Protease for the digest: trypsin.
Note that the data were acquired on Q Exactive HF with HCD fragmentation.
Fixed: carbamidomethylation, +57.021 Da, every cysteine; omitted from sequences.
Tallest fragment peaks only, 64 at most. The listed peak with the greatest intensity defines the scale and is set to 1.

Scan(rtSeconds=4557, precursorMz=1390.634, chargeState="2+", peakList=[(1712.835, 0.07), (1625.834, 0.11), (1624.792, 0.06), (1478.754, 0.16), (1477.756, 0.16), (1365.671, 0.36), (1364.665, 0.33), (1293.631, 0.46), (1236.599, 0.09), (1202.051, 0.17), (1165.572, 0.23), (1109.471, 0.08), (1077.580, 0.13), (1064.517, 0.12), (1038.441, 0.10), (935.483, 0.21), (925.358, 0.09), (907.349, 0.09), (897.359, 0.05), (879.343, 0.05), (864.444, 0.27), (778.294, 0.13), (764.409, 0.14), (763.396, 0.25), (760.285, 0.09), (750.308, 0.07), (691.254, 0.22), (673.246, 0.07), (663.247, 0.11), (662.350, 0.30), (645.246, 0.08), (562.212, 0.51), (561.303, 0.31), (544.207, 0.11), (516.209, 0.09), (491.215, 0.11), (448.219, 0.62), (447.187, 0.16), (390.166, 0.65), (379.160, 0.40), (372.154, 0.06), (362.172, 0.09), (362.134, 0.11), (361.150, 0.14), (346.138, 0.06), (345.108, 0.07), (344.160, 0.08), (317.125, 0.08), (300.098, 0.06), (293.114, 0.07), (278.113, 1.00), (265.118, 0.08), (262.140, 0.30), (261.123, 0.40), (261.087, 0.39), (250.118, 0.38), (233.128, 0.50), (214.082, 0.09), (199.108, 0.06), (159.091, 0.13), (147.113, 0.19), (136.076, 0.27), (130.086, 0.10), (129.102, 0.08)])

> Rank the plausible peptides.
NYTPYEGDESFLAGATEATTTLWDK
Conf.: 99%

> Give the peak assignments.
- 147.113: y1
- 262.140: y2
- 448.219: y3
- 561.303: y4
- 662.350: y5
- 763.396: y6
- 864.444: y7
- 935.483: y8
- 1064.517: y9
- 1165.572: y10
- 1236.599: y11
- 1293.631: y12
- 1364.665: y13
- 1477.756: y14
- 278.113: b2
- 379.160: b3
- 129.102: y1-H2O
- 130.086: y1-NH3
- 261.087: b2-NH3
- 361.150: b3-H2O
- 362.134: b3-NH3
- 750.308: b6-H2O
- 250.118: a2
- 199.108: int. TP
- 233.128: int. PY-CO
- 261.123: int. PY
- 265.118: int. YT
- 293.114: int. YE
- 344.160: int. YTP-H2O
- 362.172: int. YTP
- 372.154: int. PYE-H2O
- 390.166: int. PYE
- 447.187: int. PYEG
- 491.215: int. TPYE
- 562.212: int. PYEGD
- 691.254: int. PYEGDE
- 136.076: immonium Y
- 159.091: immonium W
- 1365.671: y13 isotope
- 1478.754: y14 isotope

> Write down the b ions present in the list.
b2 and b3.

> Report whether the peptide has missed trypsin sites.
No.